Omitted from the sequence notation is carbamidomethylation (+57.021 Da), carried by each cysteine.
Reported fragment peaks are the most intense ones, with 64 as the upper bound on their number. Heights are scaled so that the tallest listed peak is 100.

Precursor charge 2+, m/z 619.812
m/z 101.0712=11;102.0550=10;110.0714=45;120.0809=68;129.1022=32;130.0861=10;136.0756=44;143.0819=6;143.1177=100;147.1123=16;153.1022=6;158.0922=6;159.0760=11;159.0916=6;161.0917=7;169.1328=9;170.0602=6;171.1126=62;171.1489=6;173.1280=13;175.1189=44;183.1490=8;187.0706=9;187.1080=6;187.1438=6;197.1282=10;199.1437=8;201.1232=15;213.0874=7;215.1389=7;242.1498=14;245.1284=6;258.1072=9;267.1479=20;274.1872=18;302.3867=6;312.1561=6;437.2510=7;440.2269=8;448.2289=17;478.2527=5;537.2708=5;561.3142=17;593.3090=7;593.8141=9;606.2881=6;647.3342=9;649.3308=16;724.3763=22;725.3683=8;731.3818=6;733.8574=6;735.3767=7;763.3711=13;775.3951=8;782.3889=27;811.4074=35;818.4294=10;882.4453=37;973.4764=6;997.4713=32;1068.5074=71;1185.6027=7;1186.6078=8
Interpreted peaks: y1 +R (175.1189) | y3 +SW (448.2289) | y4 +L (561.3142) | y5 +Y (724.3763) | y6 +S (811.4074) | y7 +A (882.4453) | y8 +D (997.4713) | y9 +A (1068.5074) | b2 +AV (171.1126) | b3 +A (242.1498) | y1-NH3 (158.0922) | b2-H2O (153.1022) | a2 (143.1177) | int. AS (159.0760) | int. LS-CO (173.1280) | int. AD (187.0706) | int. LS (201.1232) | int. ADA (258.1072) | imm. Y (136.0756) | imm. W (159.0916) | y5+i (725.3683)
Candidates, best first:
1. AVADASYLSWR	high, 99%
Mods: none | Theoretical neutral mass: 1237.6091 Da | Cleavages seen: 8 of 10 | Residues the ladder does not order: A1-V2, S9-W10
Likely interfering peptide: RPEGPPEPMVVVPVDVEKEDVR [z=4] - y2 (274.1872) | b4 (440.2269) | b5 (537.2708) | b7 (763.3711) | y6 (775.3951) | y10 (1185.6027)

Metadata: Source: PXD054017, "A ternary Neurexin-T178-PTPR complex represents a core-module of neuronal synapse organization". The study covers Mus musculus and Rattus norvegicus. Sample details: material: brain membrane fraction; treatment: none (input membranes); method: Q Exactive HF-X, HCD top25. The peptides come from proteins digested with trypsin. The technique used to fragment the peptides was HCD.